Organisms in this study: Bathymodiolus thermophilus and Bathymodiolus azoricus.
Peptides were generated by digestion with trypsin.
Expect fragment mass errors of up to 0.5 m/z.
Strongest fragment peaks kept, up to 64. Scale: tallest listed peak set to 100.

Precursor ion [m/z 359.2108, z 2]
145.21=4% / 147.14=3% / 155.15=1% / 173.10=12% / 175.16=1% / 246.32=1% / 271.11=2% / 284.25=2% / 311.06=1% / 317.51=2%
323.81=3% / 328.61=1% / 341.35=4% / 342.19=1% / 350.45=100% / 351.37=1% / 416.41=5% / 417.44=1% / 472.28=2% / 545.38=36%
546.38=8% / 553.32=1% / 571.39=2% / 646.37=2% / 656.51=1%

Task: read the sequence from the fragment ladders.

The neutral mass is 716.407 Da for the 2+ precursor at m/z 359.2108.

y ladder as read from the C-terminus, with water plus a proton (19.018) as the base:
y1 147.14: +128.12 = K/Q
y ion 416.41: +269.27 = perhaps L/I + R (order unknown)
y ion 545.38: +128.97 = E
y ion 646.37: +100.99 = T
Mass difference, last y ion to MH+: 71.04 = A

We read the b series from the N-terminus, starting from a proton (1.007):
b2 173.10: +172.09 = perhaps A + T, or D + G (order unknown)
b ion 472.28: +299.18 = perhaps L/I + W (order unknown)
b ion 571.39: +99.11 = V
From the last b ion to the whole peptide (MH+ - H2O): 128.01 = K/Q

b 472.28 plus y 416.41 differs from the neutral mass plus two protons by 170.27 = perhaps A + V, or G + L/I (order unknown)

Sequence with mass gaps: ATE[170.27]V(K/Q).

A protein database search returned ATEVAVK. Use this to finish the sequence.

170.27: VA, 170.106 by calculation
Total: 716.407 Da calculated, 716.407 Da from the precursor.

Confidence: high
Ion assignments: y(1) 147.14; y(4) 416.41; y(5) 545.38; y(6) 646.37; y(6)++ 323.81; b(2) 173.10; b(5) 472.28; b(6) 571.39; a(2) 145.21; prec-H2O++ 350.45; y(4) iso1 417.44; y(5) iso1 546.38